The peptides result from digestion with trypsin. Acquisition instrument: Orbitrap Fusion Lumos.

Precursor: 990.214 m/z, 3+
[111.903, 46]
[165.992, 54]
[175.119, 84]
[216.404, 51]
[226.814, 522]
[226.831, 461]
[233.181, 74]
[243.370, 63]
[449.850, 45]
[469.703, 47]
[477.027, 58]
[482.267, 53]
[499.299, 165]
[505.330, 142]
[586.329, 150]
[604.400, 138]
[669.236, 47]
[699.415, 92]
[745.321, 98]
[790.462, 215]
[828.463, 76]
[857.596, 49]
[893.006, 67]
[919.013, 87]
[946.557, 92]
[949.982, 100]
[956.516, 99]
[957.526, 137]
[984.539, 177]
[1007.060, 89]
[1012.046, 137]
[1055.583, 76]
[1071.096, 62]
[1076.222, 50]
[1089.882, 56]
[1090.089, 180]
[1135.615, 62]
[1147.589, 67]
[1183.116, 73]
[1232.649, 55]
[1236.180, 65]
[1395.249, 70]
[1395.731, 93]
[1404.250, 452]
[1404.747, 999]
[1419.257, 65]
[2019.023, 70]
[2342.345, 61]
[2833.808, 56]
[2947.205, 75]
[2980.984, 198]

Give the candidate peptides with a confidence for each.
(tmtpro)-TVVADGVGQ(deam)GYK(tmtpro)EVQEISPNLR (95%)

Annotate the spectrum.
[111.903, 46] [none]
[165.992, 54] [none]
[175.119, 84] [y1]
[216.404, 51] [none]
[226.814, 522] [none]
[226.831, 461] [none]
[233.181, 74] [none]
[243.370, 63] [none]
[449.850, 45] [none]
[469.703, 47] [none]
[477.027, 58] [none]
[482.267, 53] [y4-NH3]
[499.299, 165] [y4]
[505.330, 142] [b2]
[586.329, 150] [y5]
[604.400, 138] [b3]
[669.236, 47] [none]
[699.415, 92] [y6]
[745.321, 98] [none]
[790.462, 215] [b5]
[828.463, 76] [y7]
[857.596, 49] [none]
[893.006, 67] [b12++]
[919.013, 87] [y13++]
[946.557, 92] [b7]
[949.982, 100] [none]
[956.516, 99] [y8]
[957.526, 137] [b13++]
[984.539, 177] [parent-NH3+++]
[1007.060, 89] [b14++]
[1012.046, 137] [y15++]
[1055.583, 76] [y9]
[1071.096, 62] [b15++]
[1076.222, 50] [none]
[1089.882, 56] [none]
[1090.089, 180] [y17++]
[1135.615, 62] [b16++]
[1147.589, 67] [none]
[1183.116, 73] [y19++]
[1232.649, 55] [y20++]
[1236.180, 65] [none]
[1395.249, 70] [none]
[1395.731, 93] [none]
[1404.250, 452] [none]
[1404.747, 999] [none]
[1419.257, 65] [none]
[2019.023, 70] [none]
[2342.345, 61] [none]
[2833.808, 56] [none]
[2947.205, 75] [none]
[2980.984, 198] [none]

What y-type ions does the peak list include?
y1, y4, y5, y6, y7, y8, y9, y13, y15, y17, y19 and y20.